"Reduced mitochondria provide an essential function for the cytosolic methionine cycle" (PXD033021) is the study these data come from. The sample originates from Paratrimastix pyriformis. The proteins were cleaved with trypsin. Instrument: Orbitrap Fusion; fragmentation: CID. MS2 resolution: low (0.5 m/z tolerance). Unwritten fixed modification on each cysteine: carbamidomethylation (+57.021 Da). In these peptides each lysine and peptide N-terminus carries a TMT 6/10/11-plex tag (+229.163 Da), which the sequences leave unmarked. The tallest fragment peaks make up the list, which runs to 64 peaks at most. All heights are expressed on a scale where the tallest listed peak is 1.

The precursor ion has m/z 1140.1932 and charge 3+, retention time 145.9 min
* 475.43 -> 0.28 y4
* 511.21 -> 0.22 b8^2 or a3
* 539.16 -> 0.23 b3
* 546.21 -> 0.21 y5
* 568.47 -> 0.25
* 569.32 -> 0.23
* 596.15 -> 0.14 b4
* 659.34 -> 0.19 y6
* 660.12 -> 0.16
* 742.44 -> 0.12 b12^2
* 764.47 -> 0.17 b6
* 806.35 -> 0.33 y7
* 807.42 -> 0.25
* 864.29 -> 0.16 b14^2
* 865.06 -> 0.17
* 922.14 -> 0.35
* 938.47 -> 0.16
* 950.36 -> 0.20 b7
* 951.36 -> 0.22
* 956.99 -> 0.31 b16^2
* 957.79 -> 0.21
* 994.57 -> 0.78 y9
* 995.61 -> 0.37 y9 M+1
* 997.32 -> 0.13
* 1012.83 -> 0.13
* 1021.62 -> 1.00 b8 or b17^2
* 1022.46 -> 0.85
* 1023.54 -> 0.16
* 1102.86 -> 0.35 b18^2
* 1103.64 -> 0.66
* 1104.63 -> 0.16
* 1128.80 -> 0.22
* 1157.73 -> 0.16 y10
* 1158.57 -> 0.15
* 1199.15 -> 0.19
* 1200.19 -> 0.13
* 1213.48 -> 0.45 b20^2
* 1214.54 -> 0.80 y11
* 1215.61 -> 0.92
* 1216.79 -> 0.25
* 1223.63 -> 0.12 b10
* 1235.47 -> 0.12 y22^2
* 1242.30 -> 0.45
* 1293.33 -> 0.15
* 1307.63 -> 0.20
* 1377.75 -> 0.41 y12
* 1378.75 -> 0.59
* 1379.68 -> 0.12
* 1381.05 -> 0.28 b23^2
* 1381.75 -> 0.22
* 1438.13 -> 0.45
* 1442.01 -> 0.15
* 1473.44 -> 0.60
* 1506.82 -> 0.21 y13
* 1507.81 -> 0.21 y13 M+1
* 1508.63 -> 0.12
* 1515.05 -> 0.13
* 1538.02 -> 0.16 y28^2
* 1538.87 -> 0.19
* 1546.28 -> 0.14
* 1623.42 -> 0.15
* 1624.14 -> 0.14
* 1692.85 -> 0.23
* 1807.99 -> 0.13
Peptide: DGHGPAWAN[Deamidated]SLFEDNAEYGYGMFLATAQR (low); DGHGPAWANSLFEDN[Deamidated]AEYGYGMFLATAQR (very low)